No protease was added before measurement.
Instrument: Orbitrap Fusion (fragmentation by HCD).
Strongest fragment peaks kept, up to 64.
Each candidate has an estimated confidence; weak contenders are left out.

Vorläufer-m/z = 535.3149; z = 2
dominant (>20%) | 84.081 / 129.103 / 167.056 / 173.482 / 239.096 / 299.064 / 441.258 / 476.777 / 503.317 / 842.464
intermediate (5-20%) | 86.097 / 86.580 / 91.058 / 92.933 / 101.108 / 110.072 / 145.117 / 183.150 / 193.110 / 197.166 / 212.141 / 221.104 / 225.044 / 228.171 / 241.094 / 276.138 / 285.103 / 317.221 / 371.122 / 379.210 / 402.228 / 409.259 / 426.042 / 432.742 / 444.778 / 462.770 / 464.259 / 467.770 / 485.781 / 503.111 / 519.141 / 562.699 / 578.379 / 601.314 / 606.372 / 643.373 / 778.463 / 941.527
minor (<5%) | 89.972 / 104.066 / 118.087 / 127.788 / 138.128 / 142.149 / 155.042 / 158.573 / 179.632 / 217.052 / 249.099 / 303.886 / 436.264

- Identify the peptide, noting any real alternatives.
  KVLQHM(+15.99)KAV 99%

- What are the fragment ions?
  {"118.087": "y1", "317.221": "y3", "464.259": "y4", "601.314": "y5", "842.464": "y7", "941.527": "y8", "228.171": "b2", "606.372": "b5", "441.258": "b7²⁺", "476.777": "b8²⁺", "778.463": "y7-CH4SO", "432.742": "b7-NH3²⁺", "467.770": "b8-H2O²⁺", "101.108": "a1", "578.379": "a5", "503.317": "prec-CH4SO²⁺", "379.210": "int(LQH)", "84.081": "immonium K-NH3", "86.097": "immonium L/I", "110.072": "immonium H"}

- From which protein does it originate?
  Leucine-rich repeat-containing protein 59 (LRRC59, Q96AG4), residues 143 to 151.

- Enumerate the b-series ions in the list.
  b2, b5, b7 and b8.